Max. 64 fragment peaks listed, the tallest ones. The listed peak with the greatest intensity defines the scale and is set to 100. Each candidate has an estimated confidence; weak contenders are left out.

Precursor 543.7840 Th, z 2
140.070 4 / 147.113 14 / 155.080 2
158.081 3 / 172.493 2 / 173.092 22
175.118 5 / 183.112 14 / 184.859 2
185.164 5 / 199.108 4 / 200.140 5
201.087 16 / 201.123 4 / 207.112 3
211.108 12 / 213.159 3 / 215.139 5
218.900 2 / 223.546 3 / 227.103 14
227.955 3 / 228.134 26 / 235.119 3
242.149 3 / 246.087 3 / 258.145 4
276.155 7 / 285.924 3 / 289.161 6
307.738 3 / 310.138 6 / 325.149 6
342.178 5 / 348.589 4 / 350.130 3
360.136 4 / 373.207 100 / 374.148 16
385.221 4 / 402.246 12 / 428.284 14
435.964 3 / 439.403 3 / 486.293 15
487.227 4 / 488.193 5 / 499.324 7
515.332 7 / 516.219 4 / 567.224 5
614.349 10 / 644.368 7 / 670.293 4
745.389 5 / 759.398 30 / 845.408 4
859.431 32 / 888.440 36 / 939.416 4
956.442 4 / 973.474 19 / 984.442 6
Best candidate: LNNMQIPEK [99%]
PTMs: none
Mass error: -0.4 ppm
Matched intensity: 52%
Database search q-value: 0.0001
Species: Homo sapiens
Peptide ends: one end was not made by the enzyme
What each peak is: 147.113 (y1) | 199.108 (internal-PE-CO) | 200.140 (a2) | 211.108 (b2-NH3) | 227.103 (internal-PE) | 228.134 (b2) | 242.149 (internal-QI) | 258.145 (y2-H2O) | 276.155 (y2) | 325.149 (b3-NH3) | 342.178 (b3) | 360.136 (internal-NNM) | 373.207 (y3) | 374.148 (internal-NMQ) | 486.293 (y4) | 488.193 (internal-NNMQ) | 614.349 (y5) | 745.389 (y6) | 859.431 (y7) | 956.442 (y8-NH3) | 973.474 (y8)

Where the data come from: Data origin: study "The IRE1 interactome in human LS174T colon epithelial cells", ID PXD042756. The sample under study is from Homo sapiens. Recorded for this sample: strain: LS174T; material: colon epithelial cell line. Proteins were cut into peptides with trypsin. Instrument used: Q Exactive. Peaks come from MaxQuant's processed lists, in which most multiply charged fragments are given as 1+.